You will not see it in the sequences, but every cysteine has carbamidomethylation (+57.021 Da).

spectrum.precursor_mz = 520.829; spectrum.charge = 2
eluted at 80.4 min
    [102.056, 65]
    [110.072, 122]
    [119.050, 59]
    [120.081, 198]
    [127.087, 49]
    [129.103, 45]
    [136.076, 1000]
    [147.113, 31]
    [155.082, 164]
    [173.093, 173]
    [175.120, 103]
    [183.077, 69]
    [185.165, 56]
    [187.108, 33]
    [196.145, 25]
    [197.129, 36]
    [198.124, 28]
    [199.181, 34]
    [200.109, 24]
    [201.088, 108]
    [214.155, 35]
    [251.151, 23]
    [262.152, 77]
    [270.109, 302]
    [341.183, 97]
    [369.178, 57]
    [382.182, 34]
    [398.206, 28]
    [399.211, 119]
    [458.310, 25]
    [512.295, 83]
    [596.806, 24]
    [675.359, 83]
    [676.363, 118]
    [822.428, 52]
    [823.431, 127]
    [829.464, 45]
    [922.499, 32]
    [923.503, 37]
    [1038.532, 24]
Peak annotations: 129.10 (y1-H2O); 147.11 (y1); 214.16 (a2)
Possible peptides: {"QIANIIQLK": "60%"}
Precursor neutral mass: 1039.643 Da

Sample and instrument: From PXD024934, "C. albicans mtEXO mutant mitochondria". The biological material was derived from Candida albicans. Sample conditions: material: isolated mitochondria; extract: FASP trypsin digest. The digest was prepared with trypsin. Fragmentation was carried out by HCD, with LTQ Orbitrap Elite as the instrument.